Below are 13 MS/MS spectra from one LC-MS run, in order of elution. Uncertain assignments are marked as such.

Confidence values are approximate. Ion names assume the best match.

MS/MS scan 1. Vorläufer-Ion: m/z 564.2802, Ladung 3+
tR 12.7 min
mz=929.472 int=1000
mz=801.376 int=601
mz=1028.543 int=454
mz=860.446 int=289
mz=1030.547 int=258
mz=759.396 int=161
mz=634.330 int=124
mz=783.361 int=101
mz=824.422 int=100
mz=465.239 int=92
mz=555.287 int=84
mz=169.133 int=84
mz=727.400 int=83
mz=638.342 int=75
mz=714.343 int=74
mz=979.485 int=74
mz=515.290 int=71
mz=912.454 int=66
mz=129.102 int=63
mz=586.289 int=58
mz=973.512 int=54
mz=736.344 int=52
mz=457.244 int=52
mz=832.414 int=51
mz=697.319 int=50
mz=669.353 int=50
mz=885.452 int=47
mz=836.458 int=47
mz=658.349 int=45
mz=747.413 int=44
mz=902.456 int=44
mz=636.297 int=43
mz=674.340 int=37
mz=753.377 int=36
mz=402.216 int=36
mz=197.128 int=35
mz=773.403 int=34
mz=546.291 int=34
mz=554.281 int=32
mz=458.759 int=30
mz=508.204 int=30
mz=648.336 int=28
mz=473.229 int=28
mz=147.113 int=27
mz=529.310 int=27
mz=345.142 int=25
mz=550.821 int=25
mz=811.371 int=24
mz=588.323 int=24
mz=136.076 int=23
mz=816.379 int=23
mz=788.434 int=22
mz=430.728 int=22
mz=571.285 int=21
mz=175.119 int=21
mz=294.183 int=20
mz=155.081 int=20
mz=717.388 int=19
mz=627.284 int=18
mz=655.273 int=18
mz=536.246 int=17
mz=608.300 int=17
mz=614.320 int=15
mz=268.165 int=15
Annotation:
y1 +K	147.113
y2 +F	294.183
y3 +Y	457.244
y4 +E	586.289
y5 +Q	714.343
y6 +S	801.376
y7 +K	929.472
y7 2+	465.239
y8 +V	1028.543
y1-H2O	129.102
y5-NH3	697.319
y6-H2O	783.361
y7-NH3	912.454
int PV-CO	169.133
int PV	197.128
int SQE	345.142
int SQEY	508.204
int PVKSQE	669.353
imm Y	136.076
Sequence: TM[+15.9949]KADPVKSQEYFK selected as M+3 (confidence 90%)

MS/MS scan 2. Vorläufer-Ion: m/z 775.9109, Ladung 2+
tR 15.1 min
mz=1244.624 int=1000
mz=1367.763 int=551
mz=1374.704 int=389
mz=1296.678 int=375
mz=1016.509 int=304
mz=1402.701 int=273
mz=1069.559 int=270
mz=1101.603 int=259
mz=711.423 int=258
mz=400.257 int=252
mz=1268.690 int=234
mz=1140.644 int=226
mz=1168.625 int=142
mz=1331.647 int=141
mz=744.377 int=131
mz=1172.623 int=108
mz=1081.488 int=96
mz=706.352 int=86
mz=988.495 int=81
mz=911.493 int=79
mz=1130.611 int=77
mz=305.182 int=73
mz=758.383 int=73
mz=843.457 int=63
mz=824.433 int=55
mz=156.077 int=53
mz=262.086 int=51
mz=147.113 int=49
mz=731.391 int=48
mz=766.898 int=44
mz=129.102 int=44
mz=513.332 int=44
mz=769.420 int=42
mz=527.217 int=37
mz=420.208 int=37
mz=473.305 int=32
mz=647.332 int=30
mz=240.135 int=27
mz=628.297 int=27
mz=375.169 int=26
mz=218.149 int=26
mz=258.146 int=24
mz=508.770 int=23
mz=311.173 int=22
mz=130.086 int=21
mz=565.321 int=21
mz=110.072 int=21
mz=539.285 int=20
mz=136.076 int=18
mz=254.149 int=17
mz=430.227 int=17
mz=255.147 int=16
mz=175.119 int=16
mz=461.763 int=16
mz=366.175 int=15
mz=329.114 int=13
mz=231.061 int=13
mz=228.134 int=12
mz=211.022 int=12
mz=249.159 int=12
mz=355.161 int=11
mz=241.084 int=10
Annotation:
y1 +K	147.113
y2 +A	218.149
y3 +S	305.182
y4 +D	420.208
y6 +NI	647.332
y8 +PV	843.457
b3 +GSL	258.146
b6 +YER	706.352
b9 +PVN	1016.509
b9 2+	508.770
b11 +ID	1244.624
b12 +S	1331.647
b13 +A	1402.701
y1-H2O	129.102
y1-NH3	130.086
b3-H2O	240.135
a13	1374.704
int PVN	311.173
int PVNID	539.285
imm Y	136.076
Sequence: GSLYERPVNIDSAK selected as M+2 (confidence 99%)

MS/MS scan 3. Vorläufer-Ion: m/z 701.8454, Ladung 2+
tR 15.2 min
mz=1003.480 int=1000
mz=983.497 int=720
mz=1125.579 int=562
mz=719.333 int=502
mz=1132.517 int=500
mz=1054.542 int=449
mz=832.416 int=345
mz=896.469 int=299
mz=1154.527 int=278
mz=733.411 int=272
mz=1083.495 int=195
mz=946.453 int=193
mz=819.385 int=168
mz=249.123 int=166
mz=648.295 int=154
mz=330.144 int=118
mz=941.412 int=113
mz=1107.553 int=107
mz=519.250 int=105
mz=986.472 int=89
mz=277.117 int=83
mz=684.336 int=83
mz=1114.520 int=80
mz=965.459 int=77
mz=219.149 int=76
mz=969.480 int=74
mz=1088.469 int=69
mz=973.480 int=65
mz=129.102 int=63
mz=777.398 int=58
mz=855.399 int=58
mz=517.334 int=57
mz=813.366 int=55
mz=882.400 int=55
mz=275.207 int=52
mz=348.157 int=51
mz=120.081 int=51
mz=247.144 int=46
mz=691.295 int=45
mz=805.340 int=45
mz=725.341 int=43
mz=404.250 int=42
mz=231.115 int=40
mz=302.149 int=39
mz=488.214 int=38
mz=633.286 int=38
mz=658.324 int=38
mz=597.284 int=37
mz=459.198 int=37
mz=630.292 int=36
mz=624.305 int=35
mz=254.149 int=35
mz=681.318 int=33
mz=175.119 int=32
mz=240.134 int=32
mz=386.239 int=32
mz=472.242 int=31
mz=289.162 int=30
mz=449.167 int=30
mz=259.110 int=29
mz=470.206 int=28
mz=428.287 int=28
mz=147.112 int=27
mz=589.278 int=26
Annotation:
y1 +K	147.112
y2 +K	275.207
y3 +E	404.250
y4 +I	517.334
y6 +SE	733.411
y7 +Y	896.469
y8 +S	983.497
y9 +A	1054.542
y10 +A	1125.579
b2 +EF	277.117
b3 +A	348.157
y1-H2O	129.102
y3-H2O	386.239
y10-H2O	1107.553
b2-H2O	259.110
b3-H2O	330.144
b5-H2O	488.214
a2	249.123
imm F	120.081
Sequence: EFAASYSEIEKK selected as M+1 (confidence 99%)

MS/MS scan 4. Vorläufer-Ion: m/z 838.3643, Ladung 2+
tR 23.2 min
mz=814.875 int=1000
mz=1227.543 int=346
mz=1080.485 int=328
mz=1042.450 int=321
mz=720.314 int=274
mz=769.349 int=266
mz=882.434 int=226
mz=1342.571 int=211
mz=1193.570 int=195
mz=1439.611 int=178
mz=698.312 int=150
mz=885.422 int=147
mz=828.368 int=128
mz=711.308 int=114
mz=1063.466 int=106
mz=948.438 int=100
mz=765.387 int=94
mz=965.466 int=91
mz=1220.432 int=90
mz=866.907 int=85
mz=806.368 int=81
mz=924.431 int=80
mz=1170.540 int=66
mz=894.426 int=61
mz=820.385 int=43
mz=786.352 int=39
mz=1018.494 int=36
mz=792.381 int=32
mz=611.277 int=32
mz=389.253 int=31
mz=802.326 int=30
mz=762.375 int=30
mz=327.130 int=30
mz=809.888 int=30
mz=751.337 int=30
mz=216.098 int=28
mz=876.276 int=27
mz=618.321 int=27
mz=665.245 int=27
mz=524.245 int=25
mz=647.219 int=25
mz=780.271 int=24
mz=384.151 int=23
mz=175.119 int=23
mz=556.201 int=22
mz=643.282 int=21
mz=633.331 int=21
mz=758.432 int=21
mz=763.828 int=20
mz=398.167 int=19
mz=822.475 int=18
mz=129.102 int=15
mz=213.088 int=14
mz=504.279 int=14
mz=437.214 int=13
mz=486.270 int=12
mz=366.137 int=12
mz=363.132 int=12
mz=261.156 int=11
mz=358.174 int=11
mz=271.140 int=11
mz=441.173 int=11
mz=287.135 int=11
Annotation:
y1 +R	175.119
y3 +FD	437.214
y4 +S	524.245
y5 +S	611.277
y6 +S	698.312
y7 +A	769.349
y8 +L	882.434
y9 +C[+57.0215]	1042.450
y11 +GQ	1227.543
y12 +D	1342.571
y13 +P	1439.611
y13 2+	720.314
y14 2+ +S	763.828
y7-H2O	751.337
y13-H2O 2+	711.308
prec-H2O 2+	828.368
int PD	213.088
int PDGQ	398.167
Sequence: FSPDGQC[+57.0215]LASSSFDR selected as M+2 (confidence 99%)

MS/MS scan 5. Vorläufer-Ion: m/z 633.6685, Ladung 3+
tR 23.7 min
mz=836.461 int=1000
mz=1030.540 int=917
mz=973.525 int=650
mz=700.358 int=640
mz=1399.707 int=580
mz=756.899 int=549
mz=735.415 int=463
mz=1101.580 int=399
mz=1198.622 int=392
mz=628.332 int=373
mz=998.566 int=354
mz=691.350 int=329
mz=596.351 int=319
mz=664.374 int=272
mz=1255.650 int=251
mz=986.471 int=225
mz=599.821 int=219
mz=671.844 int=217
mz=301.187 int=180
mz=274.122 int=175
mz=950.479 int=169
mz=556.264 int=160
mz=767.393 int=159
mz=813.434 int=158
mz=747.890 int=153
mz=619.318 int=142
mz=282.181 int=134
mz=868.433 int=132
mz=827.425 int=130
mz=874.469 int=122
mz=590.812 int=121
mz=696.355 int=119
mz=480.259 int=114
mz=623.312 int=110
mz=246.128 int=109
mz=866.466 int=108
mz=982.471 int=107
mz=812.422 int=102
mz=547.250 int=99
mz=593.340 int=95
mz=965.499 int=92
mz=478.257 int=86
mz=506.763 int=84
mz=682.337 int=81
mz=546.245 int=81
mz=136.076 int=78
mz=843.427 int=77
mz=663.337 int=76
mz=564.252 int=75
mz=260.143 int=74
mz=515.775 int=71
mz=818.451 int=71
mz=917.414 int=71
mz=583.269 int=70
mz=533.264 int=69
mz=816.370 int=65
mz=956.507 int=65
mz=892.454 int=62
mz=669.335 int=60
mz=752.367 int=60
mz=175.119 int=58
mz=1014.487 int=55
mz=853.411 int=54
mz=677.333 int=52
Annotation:
y1 +R	175.119
y4 +YAA	480.259
y5 +I	593.340
y6 +A	664.374
y7 +A	735.415
y8 +T	836.461
y9 +H	973.525
y10 +G	1030.540
y10 2+	515.775
y11 +A	1101.580
y12 +P	1198.622
y12 2+	599.821
y13 +G	1255.650
y13 2+	628.332
y14 2+ +S	671.844
y15 +G	1399.707
y15 2+	700.358
y16 2+ +I	756.899
y17 2+ +I	813.434
b2 +VC[+71.0371]	274.122
b17 2+	827.425
y8-H2O	818.451
y9-H2O 2+	478.257
y12-H2O 2+	590.812
y14-NH3 2+	663.337
y15-H2O 2+	691.350
y16-H2O 2+	747.890
a2	246.128
imm Y	136.076
Sequence: VC[+71.0371]IIGSGPAGHTAAIYAAR (confidence 75%)

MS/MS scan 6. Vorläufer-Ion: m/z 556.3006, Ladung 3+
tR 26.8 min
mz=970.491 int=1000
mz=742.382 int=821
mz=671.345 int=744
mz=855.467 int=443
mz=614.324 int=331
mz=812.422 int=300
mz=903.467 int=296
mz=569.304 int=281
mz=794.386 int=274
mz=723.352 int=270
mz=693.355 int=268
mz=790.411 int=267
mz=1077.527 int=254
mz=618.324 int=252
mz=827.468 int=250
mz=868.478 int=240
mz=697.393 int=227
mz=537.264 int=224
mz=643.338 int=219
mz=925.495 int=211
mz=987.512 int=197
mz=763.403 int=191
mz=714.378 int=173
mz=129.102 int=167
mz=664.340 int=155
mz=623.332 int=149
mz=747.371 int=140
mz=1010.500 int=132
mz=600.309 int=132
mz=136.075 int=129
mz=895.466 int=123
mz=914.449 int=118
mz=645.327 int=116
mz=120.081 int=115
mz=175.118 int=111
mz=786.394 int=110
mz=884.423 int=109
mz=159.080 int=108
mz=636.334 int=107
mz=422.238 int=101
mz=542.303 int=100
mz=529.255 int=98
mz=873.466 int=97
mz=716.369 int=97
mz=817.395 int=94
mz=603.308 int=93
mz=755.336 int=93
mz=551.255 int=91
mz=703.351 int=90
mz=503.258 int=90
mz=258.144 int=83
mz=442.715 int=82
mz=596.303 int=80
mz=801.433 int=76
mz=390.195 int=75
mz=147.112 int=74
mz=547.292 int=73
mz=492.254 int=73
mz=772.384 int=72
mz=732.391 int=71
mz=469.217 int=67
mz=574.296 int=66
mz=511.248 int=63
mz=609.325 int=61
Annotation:
y1 +K	147.112
y5	596.303
y6 +P	693.355
y7 +P	790.411
b5	551.255
b6 +L	664.340
b7 +V	763.403
y1-H2O	129.102
a3	258.144
imm Y	136.075
Sequence: DGLQHLVIPPGQTYK selected as M+1 (confidence 90%)

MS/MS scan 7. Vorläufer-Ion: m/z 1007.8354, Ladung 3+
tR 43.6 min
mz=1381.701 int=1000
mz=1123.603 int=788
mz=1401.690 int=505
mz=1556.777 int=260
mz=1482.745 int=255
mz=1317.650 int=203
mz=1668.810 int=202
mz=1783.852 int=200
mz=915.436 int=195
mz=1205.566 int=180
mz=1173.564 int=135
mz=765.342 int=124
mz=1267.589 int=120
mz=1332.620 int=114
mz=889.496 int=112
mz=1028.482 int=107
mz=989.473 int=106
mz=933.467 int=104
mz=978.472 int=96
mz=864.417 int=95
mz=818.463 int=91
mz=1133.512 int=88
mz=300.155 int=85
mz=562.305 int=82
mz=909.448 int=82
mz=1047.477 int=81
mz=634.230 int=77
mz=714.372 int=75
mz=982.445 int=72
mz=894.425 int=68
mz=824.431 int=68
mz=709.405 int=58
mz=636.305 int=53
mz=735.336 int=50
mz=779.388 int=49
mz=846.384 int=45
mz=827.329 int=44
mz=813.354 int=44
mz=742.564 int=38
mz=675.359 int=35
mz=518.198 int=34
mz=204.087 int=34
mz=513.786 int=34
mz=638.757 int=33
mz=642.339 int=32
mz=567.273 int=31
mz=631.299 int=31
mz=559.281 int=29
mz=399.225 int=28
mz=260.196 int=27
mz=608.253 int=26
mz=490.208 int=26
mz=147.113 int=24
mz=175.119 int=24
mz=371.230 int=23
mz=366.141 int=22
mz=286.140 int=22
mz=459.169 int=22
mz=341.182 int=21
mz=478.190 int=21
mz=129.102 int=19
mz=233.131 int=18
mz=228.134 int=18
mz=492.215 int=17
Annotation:
y1 +K	147.113
y2 +I	260.196
y7	818.463
y8 +A	889.496
y9 2+ +H	513.786
y10 +P	1123.603
y10 2+	562.305
y13 +C[+57.0215]C[+57.0215]L	1556.777
b3 +IAD	300.155
b4 +V	399.225
b10 2+	567.273
b12 +AI	1317.650
y1-H2O	129.102
b17-NH3 2+	989.473
a4	371.230
int ADV	286.140
int PHATTQ	636.305
Sequence: IADVNYDKVDAIFC[+57.0215]C[+57.0215]LPHATTQEVIK selected as M+1 (confidence 85%)

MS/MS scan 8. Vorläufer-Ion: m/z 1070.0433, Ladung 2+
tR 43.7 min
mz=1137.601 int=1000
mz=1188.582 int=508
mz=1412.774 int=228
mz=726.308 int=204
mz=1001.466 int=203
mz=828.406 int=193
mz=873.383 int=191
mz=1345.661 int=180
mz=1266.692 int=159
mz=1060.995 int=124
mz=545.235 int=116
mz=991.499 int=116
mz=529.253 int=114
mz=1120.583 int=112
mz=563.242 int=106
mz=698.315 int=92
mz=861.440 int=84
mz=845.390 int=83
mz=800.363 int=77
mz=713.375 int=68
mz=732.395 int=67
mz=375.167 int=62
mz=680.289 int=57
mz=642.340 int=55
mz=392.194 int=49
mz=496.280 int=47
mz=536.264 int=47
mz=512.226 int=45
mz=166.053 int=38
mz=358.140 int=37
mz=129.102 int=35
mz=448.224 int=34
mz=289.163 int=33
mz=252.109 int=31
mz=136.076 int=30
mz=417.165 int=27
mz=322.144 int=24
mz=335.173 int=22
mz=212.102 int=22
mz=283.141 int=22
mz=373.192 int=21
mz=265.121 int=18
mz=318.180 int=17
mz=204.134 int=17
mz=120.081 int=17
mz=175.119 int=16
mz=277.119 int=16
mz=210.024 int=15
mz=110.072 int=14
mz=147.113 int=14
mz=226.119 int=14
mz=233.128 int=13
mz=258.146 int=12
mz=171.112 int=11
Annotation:
y1 +K	147.113
y3 +NM	392.194
y4 +H	529.253
y5 +I	642.340
y6 +A	713.375
y7 +D	828.406
y10 +PLV	1137.601
y12 +FK	1412.774
b4	448.224
b5 +D	563.242
b6 +Y	726.308
b7 +F	873.383
b8 +K	1001.466
y1-H2O	129.102
y3-NH3	375.167
y4-NH3	512.226
y10-NH3	1120.583
b5-H2O	545.235
a6	698.315
int HN	252.109
int PLVDA	496.280
imm H	110.072
imm F	120.081
imm Y	136.076
Sequence: FGDKDYFKPLVDAIHNMK selected as M+1 (confidence 99%)

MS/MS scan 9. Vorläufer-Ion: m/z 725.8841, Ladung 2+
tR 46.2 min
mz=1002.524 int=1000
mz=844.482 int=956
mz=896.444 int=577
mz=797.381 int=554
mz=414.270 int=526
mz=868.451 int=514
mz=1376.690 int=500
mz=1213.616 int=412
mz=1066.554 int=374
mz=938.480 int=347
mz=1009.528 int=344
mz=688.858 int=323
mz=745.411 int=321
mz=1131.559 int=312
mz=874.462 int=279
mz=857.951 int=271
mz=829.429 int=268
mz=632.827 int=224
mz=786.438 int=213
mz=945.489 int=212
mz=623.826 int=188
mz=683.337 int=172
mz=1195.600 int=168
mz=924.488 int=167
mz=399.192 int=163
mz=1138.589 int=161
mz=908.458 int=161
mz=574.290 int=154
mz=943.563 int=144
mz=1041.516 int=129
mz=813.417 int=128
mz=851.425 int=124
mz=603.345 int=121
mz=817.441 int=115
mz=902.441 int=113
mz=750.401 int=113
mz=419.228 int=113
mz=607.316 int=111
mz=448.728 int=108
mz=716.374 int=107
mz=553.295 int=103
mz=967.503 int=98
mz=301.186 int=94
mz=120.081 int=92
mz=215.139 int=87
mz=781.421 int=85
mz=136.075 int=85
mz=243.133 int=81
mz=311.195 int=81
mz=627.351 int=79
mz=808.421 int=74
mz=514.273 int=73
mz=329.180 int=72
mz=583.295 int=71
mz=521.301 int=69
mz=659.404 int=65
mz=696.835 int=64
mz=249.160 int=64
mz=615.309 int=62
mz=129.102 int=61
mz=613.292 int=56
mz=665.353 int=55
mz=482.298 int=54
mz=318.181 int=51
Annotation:
y4	414.270
y7 +SMI	745.411
y8 +E	874.462
y9 +A	945.489
y10 +G	1002.524
y11 +E	1131.559
b3 +FGL	318.181
y1-H2O	129.102
prec-NH3 2+	716.374
imm F	120.081
Sequence: FGLEGAESMIPGIK selected as M+2 (confidence 85%)

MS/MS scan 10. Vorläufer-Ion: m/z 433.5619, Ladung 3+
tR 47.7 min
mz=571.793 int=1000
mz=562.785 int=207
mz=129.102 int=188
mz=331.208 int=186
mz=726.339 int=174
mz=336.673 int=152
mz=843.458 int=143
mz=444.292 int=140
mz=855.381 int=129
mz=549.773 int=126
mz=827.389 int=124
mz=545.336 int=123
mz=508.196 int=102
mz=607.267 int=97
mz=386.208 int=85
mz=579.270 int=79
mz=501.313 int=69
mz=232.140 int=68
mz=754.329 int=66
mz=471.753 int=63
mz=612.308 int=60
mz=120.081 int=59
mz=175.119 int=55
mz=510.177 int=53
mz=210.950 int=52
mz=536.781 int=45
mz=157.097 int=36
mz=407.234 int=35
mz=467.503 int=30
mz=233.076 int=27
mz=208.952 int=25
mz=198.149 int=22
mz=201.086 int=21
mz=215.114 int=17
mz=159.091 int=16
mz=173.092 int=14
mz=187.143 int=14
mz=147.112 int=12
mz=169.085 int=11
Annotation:
y1 +R	175.119
y2 +G	232.140
y3 +V	331.208
y4 +L	444.292
y5 +T	545.336
y8 2+ +E[+21.9819]VF	471.753
y10 2+ +AE	571.793
b2 +GV	157.097
b5 +AEE[+21.9819]	508.196
b6 +V	607.267
b7 +F	754.329
b8 +T	855.381
y2-NH3	215.114
y10-H2O 2+	562.785
a2	129.102
a6	579.270
a7	726.339
a8	827.389
int AE-CO	173.092
int AE	201.086
imm F	120.081
Sequence: GVAEEVFTLVGR, carrying a sodium ion in place of a proton (+21.982 Da) at an undetermined site (confidence 90%)

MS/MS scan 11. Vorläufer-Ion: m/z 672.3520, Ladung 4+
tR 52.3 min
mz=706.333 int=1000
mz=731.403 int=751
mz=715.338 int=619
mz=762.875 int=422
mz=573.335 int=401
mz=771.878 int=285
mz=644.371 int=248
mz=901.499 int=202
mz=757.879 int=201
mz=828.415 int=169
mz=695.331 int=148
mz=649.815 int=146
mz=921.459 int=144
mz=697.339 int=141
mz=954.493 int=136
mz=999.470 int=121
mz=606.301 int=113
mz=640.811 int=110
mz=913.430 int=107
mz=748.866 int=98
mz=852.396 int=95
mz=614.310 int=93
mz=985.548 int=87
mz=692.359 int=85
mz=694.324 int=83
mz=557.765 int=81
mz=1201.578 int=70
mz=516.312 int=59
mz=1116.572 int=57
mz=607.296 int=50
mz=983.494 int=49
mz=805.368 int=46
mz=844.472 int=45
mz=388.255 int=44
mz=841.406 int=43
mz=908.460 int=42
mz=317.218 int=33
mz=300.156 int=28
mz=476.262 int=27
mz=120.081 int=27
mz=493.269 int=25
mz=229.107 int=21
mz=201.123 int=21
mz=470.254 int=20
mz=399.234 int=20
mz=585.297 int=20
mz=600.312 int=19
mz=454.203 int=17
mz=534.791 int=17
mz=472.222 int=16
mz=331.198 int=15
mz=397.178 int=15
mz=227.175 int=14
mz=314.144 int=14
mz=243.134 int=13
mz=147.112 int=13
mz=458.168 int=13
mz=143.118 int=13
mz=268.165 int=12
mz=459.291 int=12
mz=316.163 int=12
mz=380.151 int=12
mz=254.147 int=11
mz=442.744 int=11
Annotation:
y1 +K	147.112
y3 +GL	317.218
y4 +A	388.255
y5 +A	459.291
y6 +G	516.312
y7 +G	573.335
y8 +A	644.371
y9 +S	731.403
y11 +GI	901.499
b6	607.296
b8 +PH	841.406
b9 +L	954.493
b10 2+ +C[+57.0215]	557.765
b11 2+ +L	614.310
b13 2+ +DS	715.338
b14 2+ +I	771.878
b15 2+ +L	828.415
b17 2+ +EG	921.459
y11-NH3 2+	442.744
b13-H2O 2+	706.333
b14-H2O 2+	762.875
int SI	201.123
int IL	227.175
int LE	243.134
int PGL	268.165
int LEG	300.156
int PGLAH	476.262
Sequence: MPGLAHPHLC[+57.0215]LDSILEGISAGGAAGLK selected as M+1 (confidence 99%)

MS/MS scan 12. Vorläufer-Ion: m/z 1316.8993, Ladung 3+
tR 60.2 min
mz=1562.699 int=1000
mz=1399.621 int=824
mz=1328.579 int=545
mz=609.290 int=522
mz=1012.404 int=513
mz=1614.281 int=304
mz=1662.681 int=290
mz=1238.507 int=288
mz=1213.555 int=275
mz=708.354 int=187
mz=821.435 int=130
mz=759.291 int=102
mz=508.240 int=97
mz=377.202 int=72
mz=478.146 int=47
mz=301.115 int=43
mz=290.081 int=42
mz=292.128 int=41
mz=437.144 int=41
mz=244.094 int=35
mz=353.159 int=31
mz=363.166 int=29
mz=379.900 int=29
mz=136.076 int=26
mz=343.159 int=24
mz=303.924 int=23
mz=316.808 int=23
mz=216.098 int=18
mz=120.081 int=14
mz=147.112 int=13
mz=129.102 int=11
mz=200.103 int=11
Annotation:
y1 +K	147.112
y3 +TE	377.202
y4 +M	508.240
y5 +T	609.290
y6 +V	708.354
y7 +L	821.435
y10 +YND	1213.555
y11 +D	1328.579
y12 +A	1399.621
y13 +Y	1562.699
b2 +NE	244.094
b3 +G	301.115
b9	1012.404
b11 +PE	1238.507
y1-H2O	129.102
a2	216.098
int QA	200.103
int C[+57.0215]E	290.081
int YQ	292.128
int NDL	343.159
int YQA	363.166
int C[+57.0215]EF	437.144
imm F	120.081
imm Y	136.076
Sequence: NEGIDMTHNPEFTTC[+57.0215]EFYQAYADYNDLVTMTEK selected as M+1 (confidence 90%)

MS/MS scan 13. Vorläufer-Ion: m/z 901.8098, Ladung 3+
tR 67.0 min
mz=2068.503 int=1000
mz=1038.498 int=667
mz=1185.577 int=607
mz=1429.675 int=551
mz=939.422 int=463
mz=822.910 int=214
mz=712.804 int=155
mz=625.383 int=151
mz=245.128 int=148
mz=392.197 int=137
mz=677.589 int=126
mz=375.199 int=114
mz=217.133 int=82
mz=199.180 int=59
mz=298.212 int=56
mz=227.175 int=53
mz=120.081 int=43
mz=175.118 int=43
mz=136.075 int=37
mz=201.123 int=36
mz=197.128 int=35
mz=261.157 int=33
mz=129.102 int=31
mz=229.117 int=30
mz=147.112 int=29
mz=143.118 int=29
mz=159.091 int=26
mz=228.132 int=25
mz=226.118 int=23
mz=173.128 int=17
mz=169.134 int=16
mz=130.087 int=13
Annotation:
y1 +K	147.112
y2 +N	261.157
y3 +N	375.199
y7	939.422
y8 +V	1038.498
y9 +F	1185.577
y11 +PF	1429.675
b2 +II	227.175
b3 +A	298.212
y1-H2O	129.102
y1-NH3	130.087
a2	199.180
int TV-CO	173.128
int TV	201.123
int PF-CO	217.133
int GLG	228.132
int PF	245.128
int PFF	392.197
imm F	120.081
imm Y	136.075
imm W	159.091
Sequence: IIATATYTVGLGLPFFVAW[+31.9898]FQNNK (confidence 35%)

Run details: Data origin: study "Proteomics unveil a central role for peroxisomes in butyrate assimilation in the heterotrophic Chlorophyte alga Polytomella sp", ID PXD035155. The biological material was derived from Polytomella sp. SAG 198.80. The sample: strain: SAG 198.80; material: cells; medium: HBP medium with butyrate (1 gC/L); time: exponential growth phase. Protein digestion was performed with trypsin. Mass spectrometer used: Q Exactive HF.